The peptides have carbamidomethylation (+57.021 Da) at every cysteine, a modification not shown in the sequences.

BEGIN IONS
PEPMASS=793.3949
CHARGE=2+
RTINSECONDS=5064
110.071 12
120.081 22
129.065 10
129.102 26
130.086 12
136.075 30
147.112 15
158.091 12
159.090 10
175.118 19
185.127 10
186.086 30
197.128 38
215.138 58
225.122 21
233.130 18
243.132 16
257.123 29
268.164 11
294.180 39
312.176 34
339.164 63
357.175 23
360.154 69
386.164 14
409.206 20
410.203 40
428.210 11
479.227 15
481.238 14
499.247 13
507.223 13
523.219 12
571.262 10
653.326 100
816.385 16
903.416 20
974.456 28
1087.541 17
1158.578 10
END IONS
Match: EINAALASYPFDFK, 0.99
Intensity explained: 80%
Protein: DHHA1 domain-containing protein (NITMOv2_4288, A0A0K2GI92)
Position in protein: 145-158
Protein's organism: Nitrospira moscoviensis
Order taken from the database: E1-I2, P10-F11
Peaks accounted for: 653.326 = y5, 360.154 = internal-PFD, 339.164 = b3-H2O, 215.138 = a2, 410.203 = b4-H2O, 294.180 = y2, 186.086 = internal-NA, 136.075 = Imm-Y, 257.123 = internal-NAA, 974.456 = y8, 129.102 = y1-H2O, 357.175 = b3, 120.081 = Imm-F, 225.122 = b2-H2O, 409.206 = y3, 903.416 = y7, 1087.541 = y9, 243.132 = b2, 816.385 = y6, 147.112 = y1, 481.238 = b5-H2O, 499.247 = b5, 507.223 = internal-PFDF, 130.086 = y1-NH3, 523.219 = internal-YPFD, 158.091 = internal-NA-CO, 428.210 = b4, 185.127 = internal-AL, 1158.578 = y10

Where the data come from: Sampled organism(s): Nitrospira moscoviensis. Conditions of this sample: run type: fraction series; strain: M-1; genome: NZ_CP011801.1; material: cells; medium: NOB mineral salts medium with nitrite; setting: membrane bioreactor, steady state; extract: soluble protein fraction, high pH reversed-phase fractionated; fraction: high pH fraction 6. Digestion of the proteins employed trypsin. Spectrometer: Q Exactive.